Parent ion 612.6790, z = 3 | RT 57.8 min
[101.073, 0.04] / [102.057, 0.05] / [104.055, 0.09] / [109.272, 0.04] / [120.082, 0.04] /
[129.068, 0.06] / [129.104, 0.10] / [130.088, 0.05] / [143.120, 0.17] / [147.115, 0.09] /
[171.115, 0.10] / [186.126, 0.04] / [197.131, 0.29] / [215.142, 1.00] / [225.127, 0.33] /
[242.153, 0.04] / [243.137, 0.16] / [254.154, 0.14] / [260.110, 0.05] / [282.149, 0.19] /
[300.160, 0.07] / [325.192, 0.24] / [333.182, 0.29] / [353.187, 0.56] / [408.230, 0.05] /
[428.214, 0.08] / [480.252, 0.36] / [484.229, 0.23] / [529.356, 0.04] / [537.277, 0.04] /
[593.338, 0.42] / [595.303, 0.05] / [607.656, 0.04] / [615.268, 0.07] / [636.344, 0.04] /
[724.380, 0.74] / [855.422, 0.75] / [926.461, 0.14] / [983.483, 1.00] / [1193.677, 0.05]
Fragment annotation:
147.12,y1 +K
537.28,y4 +FQD
636.34,y5 +V
1193.68,y10
171.12,b2 +GI
242.15,b3 +A
129.10,y1-H2O
130.09,y1-NH3
325.19,b4-H2O
143.12,a2
101.07,Q immonium
120.08,F immonium
Match: GIATN[Deamidated]GKPFLSIVFQDK
Confidence in the match: likely, 75%

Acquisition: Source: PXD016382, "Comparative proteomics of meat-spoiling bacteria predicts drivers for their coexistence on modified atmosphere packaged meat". Proteins were digested with trypsin. Peptides were fragmented with HCD and the spectra were recorded on Q Exactive HF-X.